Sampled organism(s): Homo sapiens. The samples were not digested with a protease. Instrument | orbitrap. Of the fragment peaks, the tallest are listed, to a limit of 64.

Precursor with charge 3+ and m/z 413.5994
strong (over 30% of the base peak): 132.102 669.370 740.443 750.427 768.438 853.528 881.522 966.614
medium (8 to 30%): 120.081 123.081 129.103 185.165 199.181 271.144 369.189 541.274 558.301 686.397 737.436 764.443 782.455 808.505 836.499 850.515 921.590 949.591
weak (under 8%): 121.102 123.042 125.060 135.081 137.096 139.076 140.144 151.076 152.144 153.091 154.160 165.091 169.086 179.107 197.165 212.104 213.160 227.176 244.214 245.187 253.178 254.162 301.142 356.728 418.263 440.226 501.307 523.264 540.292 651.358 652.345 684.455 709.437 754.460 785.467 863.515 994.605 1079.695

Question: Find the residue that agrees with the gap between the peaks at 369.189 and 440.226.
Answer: A residue mass of 71.037, that of alanine (A), matches the observed gap of 71.037.

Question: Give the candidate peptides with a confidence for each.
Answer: RPDATKVLIII (almost certain, 99%)

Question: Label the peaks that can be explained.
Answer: y(1)+ at 132.102 | b(4)-NH3++ at 212.104 | y(2)-H2O+ at 227.176 | y(2)+ at 245.187 | b(2)+ at 254.162 | b(5)++ at 271.144 | b(3)+ at 369.189 | b(4)+ at 440.226 | b(5)-H2O+ at 523.264 | b(5)+ at 541.274 | b(6)-H2O+ at 651.358 | b(6)-NH3+ at 652.345 | b(6)+ at 669.370 | a(7)+ at 740.443 | b(7)-H2O+ at 750.427 | b(7)+ at 768.438 | a(8)+ at 853.528 | b(8)-H2O+ at 863.515 | b(8)+ at 881.522 | a(9)+ at 966.614 | b(9)+ at 994.605